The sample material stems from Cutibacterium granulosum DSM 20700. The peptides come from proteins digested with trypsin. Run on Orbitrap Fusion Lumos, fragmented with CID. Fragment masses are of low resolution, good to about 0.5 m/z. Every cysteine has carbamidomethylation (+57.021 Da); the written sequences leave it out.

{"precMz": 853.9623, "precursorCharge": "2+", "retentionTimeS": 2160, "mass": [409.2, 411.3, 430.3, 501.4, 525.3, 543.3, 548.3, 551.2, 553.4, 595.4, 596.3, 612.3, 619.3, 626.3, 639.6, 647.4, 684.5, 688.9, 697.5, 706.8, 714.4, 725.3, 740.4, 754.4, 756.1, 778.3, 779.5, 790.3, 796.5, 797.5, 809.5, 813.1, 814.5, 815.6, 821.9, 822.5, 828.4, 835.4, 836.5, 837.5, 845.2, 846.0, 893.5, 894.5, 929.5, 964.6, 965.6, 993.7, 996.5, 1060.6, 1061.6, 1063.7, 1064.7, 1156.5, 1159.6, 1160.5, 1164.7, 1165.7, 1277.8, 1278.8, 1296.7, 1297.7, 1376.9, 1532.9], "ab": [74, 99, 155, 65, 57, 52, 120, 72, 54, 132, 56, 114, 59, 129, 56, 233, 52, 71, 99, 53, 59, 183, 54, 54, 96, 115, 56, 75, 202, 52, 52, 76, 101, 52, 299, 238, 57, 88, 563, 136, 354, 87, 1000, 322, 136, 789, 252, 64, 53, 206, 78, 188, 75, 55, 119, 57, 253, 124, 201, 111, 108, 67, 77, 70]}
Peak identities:
| m/z | ion |
|---|---|
| 430.3 | b(5) or y(4) |
| 501.4 | y(5) |
| 525.3 | b(6)-H2O |
| 543.3 | b(6) |
| 626.3 | b(7)-H2O |
| 725.3 | b(8)-H2O |
| 796.5 | b(9)-H2O |
| 814.5 | b(9) |
| 815.6 | b(9) isotope |
| 836.5 | y(8) |
| 837.5 | y(8) isotope |
| 845.2 | precursor-H2O²⁺ |
| 893.5 | y(9) |
| 894.5 | y(9) isotope |
| 964.6 | y(10) |
| 965.6 | y(10) isotope |
| 1063.7 | y(11) |
| 1064.7 | y(11) isotope |
| 1164.7 | y(12) |
| 1165.7 | y(12) isotope |
| 1277.8 | y(13) |
| 1278.8 | y(13) isotope |
| 1532.9 | b(17) |
First choice: GDSAVLTVAGPHTAVGVR
Probability: 99%
Modified residues: none | Formula: C73H123N23O24 | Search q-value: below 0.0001 | Measured neutral mass: 1705.910 Da | Residues the ladder does not order: G1-V5, P11-T13, A14-V17